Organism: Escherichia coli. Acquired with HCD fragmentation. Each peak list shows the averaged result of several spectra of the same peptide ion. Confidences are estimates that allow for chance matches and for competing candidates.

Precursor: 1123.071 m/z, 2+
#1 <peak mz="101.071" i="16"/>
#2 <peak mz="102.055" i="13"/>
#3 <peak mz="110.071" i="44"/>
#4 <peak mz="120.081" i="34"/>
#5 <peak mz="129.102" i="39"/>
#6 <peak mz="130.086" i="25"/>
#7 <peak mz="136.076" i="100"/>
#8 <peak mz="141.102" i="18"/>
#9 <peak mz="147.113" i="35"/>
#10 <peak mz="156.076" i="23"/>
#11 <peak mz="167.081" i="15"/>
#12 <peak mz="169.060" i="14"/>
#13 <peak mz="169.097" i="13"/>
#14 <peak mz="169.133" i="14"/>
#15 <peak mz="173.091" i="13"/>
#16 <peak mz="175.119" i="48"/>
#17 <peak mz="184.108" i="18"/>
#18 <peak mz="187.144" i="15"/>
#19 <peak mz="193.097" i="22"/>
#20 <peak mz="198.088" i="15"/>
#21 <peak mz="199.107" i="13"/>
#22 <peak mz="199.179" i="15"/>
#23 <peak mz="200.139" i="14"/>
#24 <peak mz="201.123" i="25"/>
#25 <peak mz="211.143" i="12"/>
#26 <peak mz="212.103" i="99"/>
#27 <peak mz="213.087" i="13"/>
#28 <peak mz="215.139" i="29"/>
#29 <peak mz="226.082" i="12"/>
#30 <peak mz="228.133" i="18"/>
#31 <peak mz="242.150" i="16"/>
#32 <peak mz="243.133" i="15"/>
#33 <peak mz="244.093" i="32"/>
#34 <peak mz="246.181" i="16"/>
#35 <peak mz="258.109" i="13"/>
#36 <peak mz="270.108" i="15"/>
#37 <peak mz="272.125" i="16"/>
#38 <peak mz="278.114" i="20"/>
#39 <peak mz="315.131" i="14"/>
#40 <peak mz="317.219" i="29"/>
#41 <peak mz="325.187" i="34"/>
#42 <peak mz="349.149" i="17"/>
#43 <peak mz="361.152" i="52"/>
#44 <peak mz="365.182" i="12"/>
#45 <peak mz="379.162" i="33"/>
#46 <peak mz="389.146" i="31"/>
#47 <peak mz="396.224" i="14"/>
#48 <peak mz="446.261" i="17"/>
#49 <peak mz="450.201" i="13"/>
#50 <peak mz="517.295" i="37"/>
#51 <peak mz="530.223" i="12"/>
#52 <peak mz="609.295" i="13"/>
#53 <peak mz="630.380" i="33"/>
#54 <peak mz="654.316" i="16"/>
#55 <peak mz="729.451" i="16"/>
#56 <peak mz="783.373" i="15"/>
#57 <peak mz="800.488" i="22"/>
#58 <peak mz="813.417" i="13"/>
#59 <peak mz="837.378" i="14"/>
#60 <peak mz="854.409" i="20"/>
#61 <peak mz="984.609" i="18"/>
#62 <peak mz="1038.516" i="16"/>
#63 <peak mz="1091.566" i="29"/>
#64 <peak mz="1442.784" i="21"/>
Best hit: EGGYAPN(+0.98)LGSNAEALAVIAEAVK (0.95)
Mods: deamidation on N7
Calculated mass: 2244.1274 Da
Matched intensity: 39%
Bonds covered: 11 of 22
Fragment matches: 102.055 a1; 129.102 y1-18; 130.086 y1-17; 136.076 immonium Y; 147.113 y1; 169.060 b2-18; 226.082 b3-18; 244.093 b3; 246.181 y2; 272.125 AEA internal; 278.114 GGY internal; 315.131 NAE internal; 317.219 y3; 349.149 GGYA internal; 389.146 b4-18; 446.261 y4; 517.295 y5; 630.380 y6; 729.451 y7; 800.488 y8; 984.609 y10; 1442.784 y15